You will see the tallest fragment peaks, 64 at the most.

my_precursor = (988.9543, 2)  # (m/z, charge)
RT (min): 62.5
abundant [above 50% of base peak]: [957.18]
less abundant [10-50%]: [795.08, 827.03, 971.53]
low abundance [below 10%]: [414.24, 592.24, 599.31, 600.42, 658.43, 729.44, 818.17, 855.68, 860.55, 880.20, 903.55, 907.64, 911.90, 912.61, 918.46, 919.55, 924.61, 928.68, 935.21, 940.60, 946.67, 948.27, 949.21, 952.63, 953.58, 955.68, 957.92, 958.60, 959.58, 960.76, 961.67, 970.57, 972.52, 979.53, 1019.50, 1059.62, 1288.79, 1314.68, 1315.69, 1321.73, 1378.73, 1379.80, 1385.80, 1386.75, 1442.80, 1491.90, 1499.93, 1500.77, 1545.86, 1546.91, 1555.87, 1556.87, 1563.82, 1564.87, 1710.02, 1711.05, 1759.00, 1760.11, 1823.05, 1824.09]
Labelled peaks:
414.24 y(4)+
599.31 y(6)+ +GQ
918.46 y(9)+ +GM[Oxidation]D
1019.50 y(10)+ +T
1385.80 y(14)+
827.03 y(17)++ +PP[Oxidation]G
1823.05 y(19)+ +P[Oxidation]G
911.90 y(19)++
592.24 b(7)+
958.60 b(11)+
1378.73 b(15)+
1563.82 b(17)+ +GQ
818.17 y(17)-H2O++
600.42 y(6)+ isotope
919.55 y(9)+ isotope
1379.80 b(15)+ isotope
1386.75 y(14)+ isotope
1564.87 b(17)+ isotope
1824.09 y(19)+ isotope
Possible sequences: {"GPP[Oxidation]GPP[Oxidation]GPP[Oxidation]GVTGM[Oxidation]DGQP[Oxidation]GPK": "likely, 65%"}
Neutral mass: 1975.894 Da

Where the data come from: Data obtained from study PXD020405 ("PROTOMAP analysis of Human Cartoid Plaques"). Sample from Homo sapiens. Recorded for this sample: material: carotid atherosclerotic plaque tissue; clinical group: carotid atherosclerosis; method: SDS-PAGE in-gel tryptic digest, label-free LC-MS/MS; fraction: gel band 3. Proteolysis: trypsin. Fragmentation method: CID. Fragment tolerance: 0.5 m/z.